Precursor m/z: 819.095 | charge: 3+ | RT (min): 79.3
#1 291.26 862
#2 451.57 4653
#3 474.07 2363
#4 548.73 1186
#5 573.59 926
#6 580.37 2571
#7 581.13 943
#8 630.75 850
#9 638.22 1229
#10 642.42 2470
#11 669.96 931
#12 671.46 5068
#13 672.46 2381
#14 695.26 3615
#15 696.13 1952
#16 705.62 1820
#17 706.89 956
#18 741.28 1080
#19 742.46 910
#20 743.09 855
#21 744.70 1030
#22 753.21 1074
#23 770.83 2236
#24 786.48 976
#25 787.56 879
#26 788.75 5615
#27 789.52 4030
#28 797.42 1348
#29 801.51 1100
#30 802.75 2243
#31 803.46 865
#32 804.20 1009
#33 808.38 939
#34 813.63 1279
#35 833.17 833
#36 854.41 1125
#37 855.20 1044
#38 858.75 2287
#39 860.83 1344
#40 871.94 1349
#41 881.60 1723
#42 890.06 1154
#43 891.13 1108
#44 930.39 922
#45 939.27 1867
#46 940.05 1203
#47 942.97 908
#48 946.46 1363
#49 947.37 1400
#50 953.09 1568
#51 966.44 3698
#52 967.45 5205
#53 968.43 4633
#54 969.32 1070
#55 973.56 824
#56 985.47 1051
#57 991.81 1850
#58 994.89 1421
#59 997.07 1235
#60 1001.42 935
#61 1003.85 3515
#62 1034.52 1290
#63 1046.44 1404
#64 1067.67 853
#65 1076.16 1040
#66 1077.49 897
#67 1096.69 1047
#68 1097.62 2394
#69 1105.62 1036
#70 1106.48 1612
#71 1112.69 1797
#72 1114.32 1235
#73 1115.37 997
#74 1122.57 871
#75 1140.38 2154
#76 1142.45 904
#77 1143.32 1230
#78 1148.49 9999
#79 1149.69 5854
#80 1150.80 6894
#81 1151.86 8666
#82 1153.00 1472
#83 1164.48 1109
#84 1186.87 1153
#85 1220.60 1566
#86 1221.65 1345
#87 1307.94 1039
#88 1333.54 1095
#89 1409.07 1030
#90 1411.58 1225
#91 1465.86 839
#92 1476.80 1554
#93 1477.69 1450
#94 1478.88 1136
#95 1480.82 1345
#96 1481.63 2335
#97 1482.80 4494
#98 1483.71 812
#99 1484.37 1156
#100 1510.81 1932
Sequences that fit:
1. (tmtpro)-C(cam)IYINQWQVNHDEK(tmtpro) (90%)
Molecular formula: C97[13C]14H169N25[15N]4O31S | Theoretical neutral mass: 2454.2611 Da | Intensity explained: 13% | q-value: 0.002 | From protein: Cytochrome P450 1A2 (Cyp1a2, P00186) | Taxon: Mus musculus | Measured neutral mass: 2454.263 Da | Stretches of unproven order: C1-Y3, W7-V9, N10-H11
Assigned peaks:
451.57 y1
580.37 y2
671.46 y8-H2O++
695.26 y3
696.13 y3 13C
741.28 b3
744.70 y9++
801.51 y10++
854.41 b4
946.46 y5
1096.69 b6

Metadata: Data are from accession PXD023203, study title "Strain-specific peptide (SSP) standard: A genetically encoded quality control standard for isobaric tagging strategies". This sample is of Mus musculus origin. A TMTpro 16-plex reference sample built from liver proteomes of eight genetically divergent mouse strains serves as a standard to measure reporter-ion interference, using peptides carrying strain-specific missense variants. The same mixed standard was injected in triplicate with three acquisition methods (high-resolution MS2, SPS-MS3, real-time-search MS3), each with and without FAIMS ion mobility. Mouse liver proteins digested with trypsin, peptides labelled with TMTpro 16-plex, pooled 1:1 across channels, C18 SPE; Orbitrap Eclipse LC-MS with hrMS2, SPS-MS3 or RTS-MS3 acquisition, with or without FAIMS. Experimental condition: material: liver; mixed channels: liver from 8 mouse strains (129S1/SvImJ, A/J, C57BL/6J, CAST/EiJ, NOD/ShiLtJ, NZO/HlLtJ, PWK/PhJ, WSB/EiJ). Proteins were subjected to digestion with trypsin. Instrument = Orbitrap Eclipse; fragmentation = CID. Fragment masses are of low resolution, good to about 0.5 m/z.